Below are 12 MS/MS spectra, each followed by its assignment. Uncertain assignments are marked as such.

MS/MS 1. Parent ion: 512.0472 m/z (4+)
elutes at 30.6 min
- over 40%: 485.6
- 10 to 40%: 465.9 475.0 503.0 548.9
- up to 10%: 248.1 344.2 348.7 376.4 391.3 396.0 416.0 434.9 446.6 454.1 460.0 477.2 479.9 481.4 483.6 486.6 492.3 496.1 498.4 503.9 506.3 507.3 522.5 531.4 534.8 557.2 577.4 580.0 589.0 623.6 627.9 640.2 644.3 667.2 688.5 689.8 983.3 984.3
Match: [+229.1629]-NPPENSDIGTGK[+229.1629]K[+229.1629] picked at isotope +1
Confidence: 0.99
Not ruled out: n/a
Calculated monoisotopic mass: 2043.1569 Da
Explained intensity: 41%
Backbone bonds with an ion: 6 of 12
Organism: Mus musculus
Order not shown by the fragments: N1-P3, E4-S6, G11-K13
Identified fragments: 396.0 = y3^2, 434.9 = b6^2, 465.9 = y5-18^2, 475.0 = y5^2, 492.3 = b7^2, 503.0 = y10^3, 522.5 = y6-18^2, 531.4 = y6^2, 548.9 = b8^2, 577.4 = b9^2, 580.0 = y7-18^2, 589.0 = y7^2, 627.9 = b10^2

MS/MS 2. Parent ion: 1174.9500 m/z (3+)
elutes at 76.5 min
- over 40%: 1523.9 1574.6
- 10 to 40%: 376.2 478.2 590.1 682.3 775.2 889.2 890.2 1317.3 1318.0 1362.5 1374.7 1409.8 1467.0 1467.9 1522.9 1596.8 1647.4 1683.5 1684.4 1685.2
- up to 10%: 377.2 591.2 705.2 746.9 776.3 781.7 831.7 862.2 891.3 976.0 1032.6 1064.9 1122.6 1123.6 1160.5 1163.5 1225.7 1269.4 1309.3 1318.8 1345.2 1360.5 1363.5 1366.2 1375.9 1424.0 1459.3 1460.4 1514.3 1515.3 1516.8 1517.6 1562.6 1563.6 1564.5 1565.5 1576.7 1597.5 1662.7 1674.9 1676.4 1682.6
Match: [+229.1629]-TFPTVNPSTGEVIC[+57.0215]QVAEGN[+0.9840]K[+229.1629]EDVDK[+229.1629]
Confidence: 0.90
Not ruled out: n/a
Calculated monoisotopic mass: 3521.8168 Da
Explained intensity: 58%
Backbone bonds with an ion: 18 of 25
Organism: Mus musculus
Order not shown by the fragments: P3-T4, P7-S8, T9-E11, C14-Q15, G19-K21
Identified fragments: 376.2 = y1, 377.2 = y1 isotope, 478.2 = b2, 590.1 = y3, 591.2 = y3 isotope, 682.3 = y8^2, 705.2 = y4, 746.9 = y9^2, 775.2 = b5, 776.3 = b5 isotope, 831.7 = y11^2, 889.2 = b6, 890.2 = b6 isotope, 976.0 = y13^2, 1032.6 = y14^2, 1064.9 = y25^3, 1225.7 = y18^2, 1318.0 = y20^2, 1345.2 = b21^2, 1360.5 = b11, 1374.7 = y21^2, 1409.8 = b22^2, 1424.0 = y22^2, 1467.0 = b23^2, 1516.8 = b24^2, 1522.9 = y24^2, 1563.6 = y10, 1564.5 = y10 isotope, 1565.5 = b25-18^2 or b25-17^2, 1574.6 = b25^2, 1596.8 = y25^2, 1662.7 = y11

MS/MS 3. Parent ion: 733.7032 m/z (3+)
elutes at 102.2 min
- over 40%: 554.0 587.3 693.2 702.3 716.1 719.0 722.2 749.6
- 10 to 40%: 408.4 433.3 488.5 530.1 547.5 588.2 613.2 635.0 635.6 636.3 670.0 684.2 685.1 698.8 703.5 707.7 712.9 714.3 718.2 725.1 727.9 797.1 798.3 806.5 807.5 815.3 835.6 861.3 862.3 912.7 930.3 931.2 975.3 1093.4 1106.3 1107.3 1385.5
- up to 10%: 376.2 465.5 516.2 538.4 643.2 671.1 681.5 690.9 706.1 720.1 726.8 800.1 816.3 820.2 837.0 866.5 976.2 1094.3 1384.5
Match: [+229.1629]-LNWAFNMYDLDGD[-18.0106]GK[+229.1629]
Confidence: 0.90
Not ruled out: n/a
Calculated monoisotopic mass: 2198.0872 Da
Explained intensity: 61%
Backbone bonds with an ion: 11 of 14
Organism: Mus musculus
Order not shown by the fragments: L1-W3, D13-G14
Identified fragments: 376.2 = y1, 408.4 = y6^2, 465.5 = y7^2, 530.1 = y3, 547.5 = y8^2, 554.0 = b7^2, 587.3 = y4, 588.2 = y4 isotope, 613.2 = y9^2, 635.6 = b8^2, 643.2 = b3, 670.0 = y10^2, 684.2 = y5-18 or b9-18^2, 693.2 = b9^2, 702.3 = y5, 714.3 = b4, 727.9 = p-18^3, 749.6 = b10^2, 798.3 = y6-17 or b11-18^2, 815.3 = y6, 816.3 = y6 isotope, 835.6 = b12^2, 861.3 = b5, 862.3 = b5 isotope, 912.7 = b14^2, 930.3 = y7, 931.2 = y7 isotope, 975.3 = b6, 976.2 = b6 isotope, 1093.4 = y8, 1094.3 = y8 isotope, 1106.3 = b7, 1384.5 = b9

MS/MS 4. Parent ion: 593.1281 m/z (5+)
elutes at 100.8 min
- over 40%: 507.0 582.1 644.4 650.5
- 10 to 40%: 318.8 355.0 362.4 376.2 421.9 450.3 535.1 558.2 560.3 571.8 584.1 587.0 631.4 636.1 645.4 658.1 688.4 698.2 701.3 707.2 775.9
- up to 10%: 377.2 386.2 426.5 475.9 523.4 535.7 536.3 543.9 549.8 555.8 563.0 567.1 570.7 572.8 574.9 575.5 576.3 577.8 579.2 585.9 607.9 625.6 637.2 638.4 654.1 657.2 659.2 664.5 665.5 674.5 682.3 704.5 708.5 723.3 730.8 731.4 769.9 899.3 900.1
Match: [+229.1629]-TVDLLAGLGAERPETANTAQSPYK[+229.1629] picked at isotope +1
Confidence: 0.85
Not ruled out: n/a
Calculated monoisotopic mass: 2959.6020 Da
Explained intensity: 33%
Backbone bonds with an ion: 8 of 23
Organism: Mus musculus
Order not shown by the fragments: T1-L4, A6-G7, A10-Q20, P22-Y23
Identified fragments: 318.8 = y3^2, 376.2 = y1, 507.0 = b8^2, 631.4 = y15^3, 636.1 = y3, 637.2 = y3 isotope, 650.5 = y16^3, 658.1 = b4, 659.2 = b4 isotope, 723.3 = y4, 730.8 = y19^3, 899.3 = b7

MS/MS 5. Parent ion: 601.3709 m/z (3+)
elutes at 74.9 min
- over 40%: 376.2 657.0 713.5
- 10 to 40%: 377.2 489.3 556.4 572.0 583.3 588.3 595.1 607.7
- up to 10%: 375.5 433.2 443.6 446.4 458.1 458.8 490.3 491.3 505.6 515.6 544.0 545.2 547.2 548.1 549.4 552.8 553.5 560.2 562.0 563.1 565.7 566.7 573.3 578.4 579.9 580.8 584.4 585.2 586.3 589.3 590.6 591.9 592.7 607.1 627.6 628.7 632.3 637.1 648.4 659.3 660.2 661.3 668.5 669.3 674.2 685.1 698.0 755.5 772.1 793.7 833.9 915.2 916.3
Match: [+229.1629]-GSSLGNAVNLAVLK[+229.1629] picked at isotope +1
Confidence: 0.99
Not ruled out: n/a
Calculated monoisotopic mass: 1800.0875 Da
Explained intensity: 72%
Backbone bonds with an ion: 4 of 13
Organism: Mus musculus
Order not shown by the fragments: G1-L10
Identified fragments: 376.2 = y1, 377.2 = y1 isotope, 433.2 = a3, 489.3 = y2, 490.3 = y2 isotope, 556.4 = b4-18, 572.0 = b10^2, 588.3 = y3, 589.3 = y3 isotope, 595.1 = p-18^3, 607.7 = b11^2, 657.0 = b12^2, 659.3 = y4, 660.2 = y4 isotope, 713.5 = b13^2

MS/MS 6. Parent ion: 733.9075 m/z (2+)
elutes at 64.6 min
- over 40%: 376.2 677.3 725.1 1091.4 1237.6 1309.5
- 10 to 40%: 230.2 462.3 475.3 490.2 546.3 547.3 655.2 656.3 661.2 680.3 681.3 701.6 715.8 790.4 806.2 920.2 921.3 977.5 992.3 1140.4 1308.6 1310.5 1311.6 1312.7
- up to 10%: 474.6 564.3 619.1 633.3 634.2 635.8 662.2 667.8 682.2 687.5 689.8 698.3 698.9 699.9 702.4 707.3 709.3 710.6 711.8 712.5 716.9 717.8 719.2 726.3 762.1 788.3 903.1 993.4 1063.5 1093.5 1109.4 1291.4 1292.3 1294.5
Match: [+229.1629]-PYGNEMAVK[+229.1629]
Confidence: 0.99
Not ruled out: n/a
Calculated monoisotopic mass: 1465.8005 Da
Explained intensity: 55%
Backbone bonds with an ion: 8 of 8
Organism: Mus musculus
Order not shown by the fragments: none
Identified fragments: 376.2 = y1, 462.3 = a2, 475.3 = y2, 490.2 = b2, 546.3 = y3, 547.3 = b3, 633.3 = a4, 661.2 = b4, 662.2 = b4 isotope, 677.3 = y4, 725.1 = p-18^2, 788.3 = y5-18, 790.4 = b5, 806.2 = y5, 920.2 = y6, 921.3 = b6, 977.5 = y7, 992.3 = b7, 993.4 = b7 isotope, 1063.5 = a8, 1091.4 = b8, 1140.4 = y8

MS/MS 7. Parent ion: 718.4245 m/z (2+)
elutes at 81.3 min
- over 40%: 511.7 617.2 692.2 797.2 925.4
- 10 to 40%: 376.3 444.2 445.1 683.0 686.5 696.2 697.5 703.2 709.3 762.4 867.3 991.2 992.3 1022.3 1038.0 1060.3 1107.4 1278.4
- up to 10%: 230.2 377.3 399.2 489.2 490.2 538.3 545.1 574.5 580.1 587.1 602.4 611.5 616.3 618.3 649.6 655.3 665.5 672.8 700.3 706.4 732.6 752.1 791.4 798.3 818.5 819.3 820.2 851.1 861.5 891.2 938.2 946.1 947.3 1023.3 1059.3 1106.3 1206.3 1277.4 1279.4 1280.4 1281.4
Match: [+229.1629]-VDTAGC[+57.0215]LLK[+229.1629] picked at isotope +1
Confidence: 0.90
Not ruled out: n/a
Calculated monoisotopic mass: 1433.8318 Da
Explained intensity: 13%
Backbone bonds with an ion: 7 of 8
Order not shown by the fragments: V1-D2
Identified fragments: 376.3 = y1, 377.3 = y1 isotope, 444.2 = b2, 489.2 = y2, 545.1 = b3, 602.4 = y3, 616.3 = b4, 655.3 = b5-18, 709.3 = p-18^2, 762.4 = y4

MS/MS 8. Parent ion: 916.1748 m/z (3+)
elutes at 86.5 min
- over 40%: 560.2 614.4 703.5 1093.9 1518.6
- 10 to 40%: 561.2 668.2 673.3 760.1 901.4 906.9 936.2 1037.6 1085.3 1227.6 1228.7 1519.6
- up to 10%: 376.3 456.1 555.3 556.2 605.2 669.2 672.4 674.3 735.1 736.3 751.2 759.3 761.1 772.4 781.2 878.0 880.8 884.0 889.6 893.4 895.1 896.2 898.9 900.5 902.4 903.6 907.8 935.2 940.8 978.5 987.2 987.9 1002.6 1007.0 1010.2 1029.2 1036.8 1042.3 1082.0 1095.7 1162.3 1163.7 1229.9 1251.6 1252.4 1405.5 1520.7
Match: [+229.1629]-DQVYTVNLNEIPQTEVIPSK[+229.1629] picked at isotope +1
Confidence: 0.95
Not ruled out: n/a
Calculated monoisotopic mass: 2744.5002 Da
Explained intensity: 69%
Backbone bonds with an ion: 7 of 19
Organism: Mus musculus
Order not shown by the fragments: D1-E10, P12-T14, P18-S19
Identified fragments: 376.3 = y1, 456.1 = b2-17, 555.3 = b3-17, 556.2 = b3-17 isotope, 560.2 = y3, 561.2 = y3 isotope, 614.4 = y9^2, 673.3 = y4, 674.3 = y4 isotope, 703.5 = b10^2, 760.1 = b11^2, 772.4 = y5, 901.4 = y6, 902.4 = y6 isotope, 978.5 = b15-18^2, 1036.8 = b16^2, 1093.9 = b17^2, 1227.6 = y9, 1228.7 = y9 isotope, 1405.5 = b10, 1518.6 = b11, 1519.6 = b11 isotope

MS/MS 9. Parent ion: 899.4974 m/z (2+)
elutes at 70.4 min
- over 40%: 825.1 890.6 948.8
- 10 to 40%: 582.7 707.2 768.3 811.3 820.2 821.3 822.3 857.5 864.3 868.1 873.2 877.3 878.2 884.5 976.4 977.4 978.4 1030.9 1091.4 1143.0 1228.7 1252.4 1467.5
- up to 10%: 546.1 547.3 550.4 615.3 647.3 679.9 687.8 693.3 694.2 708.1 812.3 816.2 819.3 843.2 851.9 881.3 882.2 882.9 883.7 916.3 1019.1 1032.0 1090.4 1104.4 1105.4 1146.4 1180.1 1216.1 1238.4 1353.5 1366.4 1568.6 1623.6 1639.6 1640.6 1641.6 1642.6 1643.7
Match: [+229.1629]-TNTFQGVIFQGSIR picked at isotope +1
Confidence: 0.50
Not ruled out: n/a
Identified fragments: 546.1 = b3, 693.3 = b4, 707.2 = y6, 820.2 = y7, 821.3 = b5, 976.4 = y9, 977.4 = b7, 978.4 = b7 isotope, 1090.4 = b8, 1104.4 = y10

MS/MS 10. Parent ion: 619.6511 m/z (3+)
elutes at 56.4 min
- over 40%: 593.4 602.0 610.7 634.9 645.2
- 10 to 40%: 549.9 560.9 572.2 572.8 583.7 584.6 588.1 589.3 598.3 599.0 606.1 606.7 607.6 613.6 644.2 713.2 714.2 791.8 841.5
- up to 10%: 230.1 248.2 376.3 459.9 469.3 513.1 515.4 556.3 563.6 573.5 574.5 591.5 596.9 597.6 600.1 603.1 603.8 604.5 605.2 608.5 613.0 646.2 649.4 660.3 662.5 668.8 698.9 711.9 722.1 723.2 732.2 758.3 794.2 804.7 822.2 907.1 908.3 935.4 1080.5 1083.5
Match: [+229.1629]-DPASLPQC[+57.0215]LGPGC[+57.0215]VR picked at isotope +1
Confidence: 0.99
Not ruled out: n/a
Calculated monoisotopic mass: 1854.9283 Da
Explained intensity: 33%
Backbone bonds with an ion: 9 of 14
Organism: Mus musculus
Order not shown by the fragments: D1-A3, S4-L5, P6-Q7, P11-G12
Identified fragments: 459.9 = y8^2, 513.1 = b3, 549.9 = b8^2, 572.2 = y10^2, 588.1 = y5, 606.1 = b9^2, 634.9 = b10^2, 645.2 = y6, 646.2 = y6 isotope, 711.9 = b12^2, 713.2 = b5, 714.2 = b5 isotope, 758.3 = y7, 791.8 = b13^2, 841.5 = b14^2

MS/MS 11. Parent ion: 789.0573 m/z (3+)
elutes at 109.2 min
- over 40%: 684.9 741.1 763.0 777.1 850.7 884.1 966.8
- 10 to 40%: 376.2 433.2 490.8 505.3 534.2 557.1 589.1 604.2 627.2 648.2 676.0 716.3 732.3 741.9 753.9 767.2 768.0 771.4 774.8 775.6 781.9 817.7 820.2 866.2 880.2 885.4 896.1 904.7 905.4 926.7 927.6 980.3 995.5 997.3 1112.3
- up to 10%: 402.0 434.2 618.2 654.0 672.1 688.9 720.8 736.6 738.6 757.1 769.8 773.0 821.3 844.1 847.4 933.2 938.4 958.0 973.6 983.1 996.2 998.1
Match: ISAEGVDIVLDC[+57.0215]LC[+57.0215]GDNTGK[+229.1629]
Confidence: 0.99
Not ruled out: n/a
Calculated monoisotopic mass: 2364.1504 Da
Explained intensity: 51%
Backbone bonds with an ion: 13 of 19
Order not shown by the fragments: I1-E4, G5-V6, I8-V9, C12-L13
Identified fragments: 376.2 = y1, 433.2 = y2, 434.2 = y2 isotope, 534.2 = y3, 557.1 = b6, 627.2 = y9^2, 648.2 = y4, 654.0 = b7-18, 672.1 = b7, 684.9 = y10^2, 741.1 = y11^2, 763.0 = y5, 767.2 = b8-18, 820.2 = y6, 847.4 = y13^2, 866.2 = b9-18, 884.1 = b9, 904.7 = y14^2, 958.0 = b18-18^2, 966.8 = b18^2, 980.3 = y7, 983.1 = y16^2, 995.5 = b19^2, 997.3 = b10, 998.1 = b10 isotope, 1112.3 = b11

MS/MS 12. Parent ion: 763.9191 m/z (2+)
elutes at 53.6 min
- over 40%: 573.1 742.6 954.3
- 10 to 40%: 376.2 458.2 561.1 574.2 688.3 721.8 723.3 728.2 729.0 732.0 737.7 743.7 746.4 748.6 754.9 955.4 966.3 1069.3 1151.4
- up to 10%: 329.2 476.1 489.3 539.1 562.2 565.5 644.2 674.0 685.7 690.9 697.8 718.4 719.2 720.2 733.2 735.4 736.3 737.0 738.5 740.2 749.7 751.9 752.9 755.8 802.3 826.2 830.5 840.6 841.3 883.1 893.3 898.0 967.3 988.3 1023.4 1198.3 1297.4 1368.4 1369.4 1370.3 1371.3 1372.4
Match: [+229.1629]-VEN[+0.9840]AC[+57.0215]YALK[+229.1629]
Confidence: 0.99
Not ruled out: n/a
Calculated monoisotopic mass: 1525.8216 Da
Explained intensity: 40%
Backbone bonds with an ion: 6 of 8
Organism: Mus musculus
Order not shown by the fragments: V1-E2, Y6-A7
Identified fragments: 376.2 = y1, 458.2 = b2, 489.3 = y2, 573.1 = b3, 574.2 = b3 isotope, 644.2 = b4, 723.3 = y4, 754.9 = p-18^2, 954.3 = y6, 955.4 = y6 isotope, 1069.3 = y7, 1151.4 = b8

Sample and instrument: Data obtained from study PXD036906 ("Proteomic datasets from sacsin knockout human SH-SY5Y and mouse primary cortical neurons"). Source organism: Mus musculus. For digestion, trypsin was used. Fragmentation method: CID. Fragment tolerance: 0.5 m/z.